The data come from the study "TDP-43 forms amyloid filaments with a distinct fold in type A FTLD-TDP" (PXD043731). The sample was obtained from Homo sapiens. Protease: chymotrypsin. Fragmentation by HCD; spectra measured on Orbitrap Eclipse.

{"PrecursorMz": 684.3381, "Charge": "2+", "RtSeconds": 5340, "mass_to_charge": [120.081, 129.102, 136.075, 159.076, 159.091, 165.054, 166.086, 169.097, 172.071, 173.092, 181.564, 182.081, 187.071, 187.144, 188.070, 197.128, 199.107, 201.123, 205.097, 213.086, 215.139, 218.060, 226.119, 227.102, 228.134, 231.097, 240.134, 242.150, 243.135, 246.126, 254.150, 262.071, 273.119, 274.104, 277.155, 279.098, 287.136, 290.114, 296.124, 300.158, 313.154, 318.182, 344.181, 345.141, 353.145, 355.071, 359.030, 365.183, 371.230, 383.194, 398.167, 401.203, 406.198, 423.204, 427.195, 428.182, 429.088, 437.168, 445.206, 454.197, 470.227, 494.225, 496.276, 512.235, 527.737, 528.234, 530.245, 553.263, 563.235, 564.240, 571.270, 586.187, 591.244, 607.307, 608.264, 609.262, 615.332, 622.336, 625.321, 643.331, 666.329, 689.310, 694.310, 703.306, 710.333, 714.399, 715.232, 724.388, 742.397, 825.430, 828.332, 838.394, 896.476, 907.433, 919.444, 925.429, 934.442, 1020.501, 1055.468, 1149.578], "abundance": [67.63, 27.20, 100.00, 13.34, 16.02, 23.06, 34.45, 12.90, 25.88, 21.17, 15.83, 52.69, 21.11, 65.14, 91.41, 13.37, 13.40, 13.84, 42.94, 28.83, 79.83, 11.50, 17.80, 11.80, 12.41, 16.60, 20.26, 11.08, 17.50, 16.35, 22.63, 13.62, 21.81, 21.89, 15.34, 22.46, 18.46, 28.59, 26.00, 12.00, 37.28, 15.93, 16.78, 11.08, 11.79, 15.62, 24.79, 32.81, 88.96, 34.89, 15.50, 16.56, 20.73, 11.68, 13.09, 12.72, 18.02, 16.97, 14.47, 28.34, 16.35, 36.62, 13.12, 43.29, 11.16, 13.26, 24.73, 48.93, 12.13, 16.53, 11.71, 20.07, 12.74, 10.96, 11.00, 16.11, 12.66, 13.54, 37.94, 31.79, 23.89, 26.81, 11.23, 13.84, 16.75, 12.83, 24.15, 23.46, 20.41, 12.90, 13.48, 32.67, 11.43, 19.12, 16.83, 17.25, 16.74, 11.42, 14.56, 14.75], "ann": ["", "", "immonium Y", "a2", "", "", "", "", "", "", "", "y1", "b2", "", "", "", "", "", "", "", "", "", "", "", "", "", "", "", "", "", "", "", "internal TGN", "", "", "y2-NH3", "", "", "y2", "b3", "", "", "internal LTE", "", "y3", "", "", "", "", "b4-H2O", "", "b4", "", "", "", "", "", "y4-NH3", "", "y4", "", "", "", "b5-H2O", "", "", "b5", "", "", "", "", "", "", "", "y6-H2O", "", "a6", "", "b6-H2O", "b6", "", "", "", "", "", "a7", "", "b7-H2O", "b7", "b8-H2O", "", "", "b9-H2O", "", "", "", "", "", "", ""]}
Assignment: EGLTELVTATGNY (almost certain, 99%)
Modifications: none | Elemental formula: C59H94N14O23 | Precursor error: +0.0 ppm | Explained intensity: 27% | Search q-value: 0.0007 | From protein: RAS guanyl-releasing protein 2 (RASGRP2, Q7LDG7) | Protein positions: 274-286 | Order not fixed by the main ion series: E1-G2, T8-A9